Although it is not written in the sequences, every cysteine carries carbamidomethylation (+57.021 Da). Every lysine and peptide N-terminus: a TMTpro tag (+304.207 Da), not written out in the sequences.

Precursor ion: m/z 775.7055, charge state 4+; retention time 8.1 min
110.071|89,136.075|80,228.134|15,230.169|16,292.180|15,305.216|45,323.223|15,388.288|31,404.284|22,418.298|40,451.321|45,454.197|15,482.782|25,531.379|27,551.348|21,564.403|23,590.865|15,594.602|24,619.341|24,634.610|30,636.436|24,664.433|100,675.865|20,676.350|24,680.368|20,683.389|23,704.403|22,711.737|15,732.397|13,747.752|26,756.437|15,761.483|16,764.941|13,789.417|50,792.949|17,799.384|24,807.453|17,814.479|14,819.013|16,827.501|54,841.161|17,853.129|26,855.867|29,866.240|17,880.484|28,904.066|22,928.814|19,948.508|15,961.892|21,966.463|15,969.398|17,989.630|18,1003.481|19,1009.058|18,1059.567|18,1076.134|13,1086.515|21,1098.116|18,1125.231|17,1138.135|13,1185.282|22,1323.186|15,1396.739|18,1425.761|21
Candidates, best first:
#1 VFIYHGSANGINTKPTQVLK, 99%
Molecular formula: C124[13C]21H234N30[15N]6O37
Calculated mass: 3098.8062 Da
Mass error: -4.3 ppm
Share of listed intensity explained: 45%
Precursor neutral mass: 3098.793 Da
Order not fixed by the main ion series: G6-N9, T13-K14, P15-V18
Matched peaks:
| m/z | ion |
|---|---|
| 110.07 | Imm-H |
| 136.08 | Imm-Y |
| 228.13 | internal IN |
| 305.22 | whole tag |
| 404.28 | b1 |
| 451.32 | y1 |
| 482.78 | b5^2 |
| 551.35 | b2 |
| 564.40 | y2 |
| 636.44 | a3 |
| 664.43 | b3 |
| 675.87 | b10^2 |
| 704.40 | b14^3 |
| 732.40 | b11^2 |
| 761.48 | internal INTK |
| 789.42 | b12^2 |
| 819.01 | y9^2 |
| 827.50 | b4 |
| 904.07 | y11^2 |
| 989.63 | y6 |

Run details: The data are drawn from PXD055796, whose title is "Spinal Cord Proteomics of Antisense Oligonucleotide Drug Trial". Organism of origin: Homo sapiens. Post-mortem spinal cord tissue from C9orf72 ALS patients treated with the antisense oligonucleotide BIIB078, untreated C9orf72 ALS cases and controls was profiled by global proteomics to assess target engagement and proteome changes. Samples were TMT-multiplexed in two batches, each fractionated offline by high-pH reversed-phase chromatography. Experimental condition: run type: fraction series; material: spinal cord tissue; extract: high-pH reversed-phase peptide fraction; fraction: 49. Proteins were cut into peptides with trypsin. MS/MS on Orbitrap Astral, fragmentation by HCD.